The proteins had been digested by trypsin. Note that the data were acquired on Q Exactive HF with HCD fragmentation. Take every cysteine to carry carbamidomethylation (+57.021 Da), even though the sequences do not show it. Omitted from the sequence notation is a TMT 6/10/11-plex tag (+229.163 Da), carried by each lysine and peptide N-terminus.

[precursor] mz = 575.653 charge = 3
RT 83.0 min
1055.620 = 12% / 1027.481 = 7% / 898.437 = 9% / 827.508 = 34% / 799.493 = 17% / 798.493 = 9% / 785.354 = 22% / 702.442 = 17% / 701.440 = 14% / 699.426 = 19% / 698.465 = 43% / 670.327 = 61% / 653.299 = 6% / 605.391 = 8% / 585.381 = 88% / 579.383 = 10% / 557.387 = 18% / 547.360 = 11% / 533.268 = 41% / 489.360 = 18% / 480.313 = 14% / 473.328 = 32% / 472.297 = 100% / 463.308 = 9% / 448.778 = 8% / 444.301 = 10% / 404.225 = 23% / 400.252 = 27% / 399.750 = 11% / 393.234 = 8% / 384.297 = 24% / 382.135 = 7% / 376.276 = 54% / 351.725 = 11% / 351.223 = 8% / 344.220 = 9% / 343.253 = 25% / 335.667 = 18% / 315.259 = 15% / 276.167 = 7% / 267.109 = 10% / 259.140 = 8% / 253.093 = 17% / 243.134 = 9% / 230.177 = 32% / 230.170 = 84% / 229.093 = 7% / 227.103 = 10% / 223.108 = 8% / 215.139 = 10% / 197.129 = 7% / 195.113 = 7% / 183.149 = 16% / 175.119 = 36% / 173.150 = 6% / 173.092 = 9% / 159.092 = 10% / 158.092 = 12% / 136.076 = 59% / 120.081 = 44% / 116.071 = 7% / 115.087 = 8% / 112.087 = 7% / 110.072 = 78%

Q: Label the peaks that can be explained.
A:
ion	m/z
immonium H	110.072
immonium R-NH3	112.087
y1-NH3	158.092
y1	175.119
int(EL-CO)	215.139
whole tag	230.170
int(EL)	243.134
int(DH)	253.093
y2-NH3	259.140
int(HE)	267.109
y2	276.167
a1	315.259
y5²⁺	335.667
b1	343.253
int(DHE)	382.135
y3	404.225
a2	444.301
b2	472.297
y4	533.268
a3	557.387
b3	585.381
y5-NH3	653.299
y5	670.327
b4	698.465
y6	785.354
b5	827.508
y7	898.437
y8	1027.481
b7	1055.620

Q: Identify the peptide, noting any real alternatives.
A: LELLELDHEQTR (confident)

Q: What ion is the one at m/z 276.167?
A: For m/z 276.167, the assignment is y2: the last 2 residues (TR), charge 1+.

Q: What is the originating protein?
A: Protein bicaudal D homolog 2 (BICD2, Q8TD16), residues 796 to 807.

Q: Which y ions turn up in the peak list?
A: y1, y2, y3, y4, y5, y6, y7 and y8.